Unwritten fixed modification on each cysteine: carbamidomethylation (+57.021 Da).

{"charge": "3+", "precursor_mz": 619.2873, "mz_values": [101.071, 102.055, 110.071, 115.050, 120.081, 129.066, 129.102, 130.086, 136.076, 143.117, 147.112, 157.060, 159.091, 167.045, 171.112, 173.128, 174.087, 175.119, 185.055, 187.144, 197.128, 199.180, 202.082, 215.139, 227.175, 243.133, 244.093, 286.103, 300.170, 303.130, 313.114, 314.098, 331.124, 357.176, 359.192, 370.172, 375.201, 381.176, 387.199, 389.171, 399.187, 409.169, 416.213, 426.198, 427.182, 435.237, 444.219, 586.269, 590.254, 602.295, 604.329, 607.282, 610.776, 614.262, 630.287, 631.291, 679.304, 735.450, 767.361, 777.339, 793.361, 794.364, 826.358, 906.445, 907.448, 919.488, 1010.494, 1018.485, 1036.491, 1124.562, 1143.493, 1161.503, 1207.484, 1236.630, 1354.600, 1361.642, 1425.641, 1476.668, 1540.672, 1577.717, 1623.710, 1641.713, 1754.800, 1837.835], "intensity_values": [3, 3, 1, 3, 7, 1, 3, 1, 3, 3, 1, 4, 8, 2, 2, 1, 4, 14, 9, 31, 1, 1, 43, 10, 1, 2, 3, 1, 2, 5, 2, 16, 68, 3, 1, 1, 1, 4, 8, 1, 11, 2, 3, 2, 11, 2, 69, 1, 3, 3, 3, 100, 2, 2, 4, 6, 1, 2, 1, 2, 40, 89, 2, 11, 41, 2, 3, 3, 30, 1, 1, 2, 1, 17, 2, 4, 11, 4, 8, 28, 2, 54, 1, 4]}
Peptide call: TLTDAQRDEFEDM[+15.9949]LR
Confidence in the match: near certain, 99%
Formula: C76H122N22O30S
Precursor error: -0.9 ppm
Intensity explained: 21%
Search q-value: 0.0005
Measured neutral mass: 1854.840 Da
Order taken from the database: Q6-F10, E11-D12, M13-L14
Explained peaks: imm(Q) = 101.071 | imm(E) = 102.055 | imm(F) = 120.081 | y1 = 175.119 | a2 = 187.144 | b2-H2O = 197.128 | b2 = 215.139 | y3 = 435.237 | y5 = 679.304 | y10 = 1354.600 | y11-CH4SO = 1361.642 | y11 = 1425.641 | y12-CH4SO = 1476.668 | y12 = 1540.672 | y13-CH4SO = 1577.717 | y13-H2O = 1623.710 | y13 = 1641.713 | y14 = 1754.800

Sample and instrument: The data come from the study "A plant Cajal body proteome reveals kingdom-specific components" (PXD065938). The biological material was derived from Nicotiana benthamiana. Experimental condition: material: leaf nuclear fractions and isolated Cajal bodies; extract: fluorescence-activated sorted nuclei and particles, crosslink reversed; method: label-free, Orbitrap Exploris 480, top20 HCD; pooled peak list. Protease for the digest: trypsin. The software merged each recognised isotope cluster into one peak at charge 1.